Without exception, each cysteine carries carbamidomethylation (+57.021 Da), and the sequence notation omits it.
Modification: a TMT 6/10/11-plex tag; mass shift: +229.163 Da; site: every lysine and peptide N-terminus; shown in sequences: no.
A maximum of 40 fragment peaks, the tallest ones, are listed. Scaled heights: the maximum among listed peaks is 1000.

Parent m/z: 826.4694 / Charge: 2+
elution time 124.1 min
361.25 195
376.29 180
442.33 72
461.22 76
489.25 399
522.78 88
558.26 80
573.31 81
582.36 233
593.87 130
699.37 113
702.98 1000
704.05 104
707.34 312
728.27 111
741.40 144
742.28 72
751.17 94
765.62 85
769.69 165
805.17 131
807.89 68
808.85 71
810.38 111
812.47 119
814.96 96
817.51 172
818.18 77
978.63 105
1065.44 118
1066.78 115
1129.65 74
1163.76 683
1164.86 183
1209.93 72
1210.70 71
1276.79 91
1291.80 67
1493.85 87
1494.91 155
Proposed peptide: MQPPEVFAFK, high
PTMs: only the fixed ones
Chemical formula: C73[13C]8H124N14[15N]2O18S
Monoisotopic mass: 1650.9209 Da
Precursor error: +2.0 ppm
Backbone bonds with an ion: 7 of 9
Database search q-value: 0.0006
Source protein: PRA1 family protein (PAPYR_5390, A0ABQ8UI05)
Location: 1-10
Taxon: Paratrimastix pyriformis
Ion assignments:
m/z 361.25: b1
m/z 376.29: y1
m/z 461.22: a2
m/z 489.25: b2
m/z 558.26: a3
m/z 582.36: y8 2+
m/z 741.40: y4
m/z 742.28: y4 M+1
m/z 812.47: b5
m/z 817.51: p-H2O 2+
m/z 1066.78: y7
m/z 1129.65: b8
m/z 1163.76: y8
m/z 1164.86: y8 M+1
m/z 1276.79: b9
m/z 1291.80: y9

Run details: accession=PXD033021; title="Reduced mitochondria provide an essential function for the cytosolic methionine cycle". Source organism: Paratrimastix pyriformis. Sample details: material: cells; tmt channels: differential centrifugation subcellular fractions (LOPIT). The proteins underwent trypsin digestion. Instrument: Orbitrap Fusion, CID. Fragment m/z values are accurate only to about 0.5.